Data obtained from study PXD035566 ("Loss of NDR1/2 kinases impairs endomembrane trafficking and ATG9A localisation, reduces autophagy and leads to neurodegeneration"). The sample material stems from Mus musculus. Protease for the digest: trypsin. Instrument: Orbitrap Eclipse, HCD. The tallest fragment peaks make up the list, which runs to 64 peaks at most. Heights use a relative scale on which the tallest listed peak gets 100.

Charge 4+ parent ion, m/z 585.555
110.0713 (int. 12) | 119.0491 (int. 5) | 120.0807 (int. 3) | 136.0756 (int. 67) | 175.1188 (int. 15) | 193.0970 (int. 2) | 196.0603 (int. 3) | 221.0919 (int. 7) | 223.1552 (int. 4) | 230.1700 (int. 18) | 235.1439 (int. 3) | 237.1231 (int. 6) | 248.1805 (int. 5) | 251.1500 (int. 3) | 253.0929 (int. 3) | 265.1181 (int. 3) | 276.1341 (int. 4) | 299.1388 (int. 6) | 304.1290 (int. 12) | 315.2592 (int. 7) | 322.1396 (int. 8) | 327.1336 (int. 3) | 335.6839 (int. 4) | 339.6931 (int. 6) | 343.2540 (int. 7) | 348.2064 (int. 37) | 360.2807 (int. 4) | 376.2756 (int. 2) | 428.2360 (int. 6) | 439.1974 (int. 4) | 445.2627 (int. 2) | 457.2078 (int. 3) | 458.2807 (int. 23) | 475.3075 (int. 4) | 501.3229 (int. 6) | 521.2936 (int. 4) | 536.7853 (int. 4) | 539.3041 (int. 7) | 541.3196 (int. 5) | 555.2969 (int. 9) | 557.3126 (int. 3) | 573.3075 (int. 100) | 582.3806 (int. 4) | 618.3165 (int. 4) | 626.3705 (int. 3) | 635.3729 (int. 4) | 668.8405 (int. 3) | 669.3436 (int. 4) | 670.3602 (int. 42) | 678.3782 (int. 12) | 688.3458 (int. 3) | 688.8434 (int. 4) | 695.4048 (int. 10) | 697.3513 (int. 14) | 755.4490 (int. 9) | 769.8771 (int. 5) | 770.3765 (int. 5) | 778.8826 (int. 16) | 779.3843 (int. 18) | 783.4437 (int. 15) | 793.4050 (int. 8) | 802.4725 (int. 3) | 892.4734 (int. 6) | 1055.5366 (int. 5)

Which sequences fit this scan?
[TMT6plex]-IDDPIYGTYYVDHINRR (firm)

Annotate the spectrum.
110.0713 = imm(H); 136.0756 = imm(Y); 175.1188 = y1; 193.0970 = internal YG-28; 221.0919 = internal YG; 223.1552 = internal HI-28; 230.1700 = intact tag; 237.1231 = internal TY-28; 251.1500 = internal HI; 253.0929 = internal DH; 265.1181 = internal TY; 299.1388 = internal YY-28; 304.1290 = internal YGT-18; 315.2592 = a1; 322.1396 = internal YGT; 327.1336 = internal YY; 339.6931 = y5-17^2; 343.2540 = b1; 348.2064 = y5^2; 428.2360 = y3-17; 445.2627 = y3; 458.2807 = b2; 521.2936 = internal HINR; 536.7853 = y8^2; 541.3196 = y4-17; 555.2969 = b3-18; 573.3075 = b3; 618.3165 = y9^2; 668.8405 = y10^2; 669.3436 = y10^2 isotope; 670.3602 = b4; 678.3782 = y5-17; 688.3458 = y11-18^2; 688.8434 = y11-17^2; 695.4048 = y5; 697.3513 = y11^2; 755.4490 = a5; 769.8771 = y12-18^2; 770.3765 = y12-17^2; 778.8826 = y12^2; 779.3843 = y12^2 isotope; 783.4437 = b5; 793.4050 = y6-17; 892.4734 = y7-17; 1055.5366 = y8-17

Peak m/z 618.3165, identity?
m/z 618.3165 is due to y9^2, that is, the last 9 residues (YYVDHINRR), charge 2+.

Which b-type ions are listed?
b1, b2, b3, b4 and b5.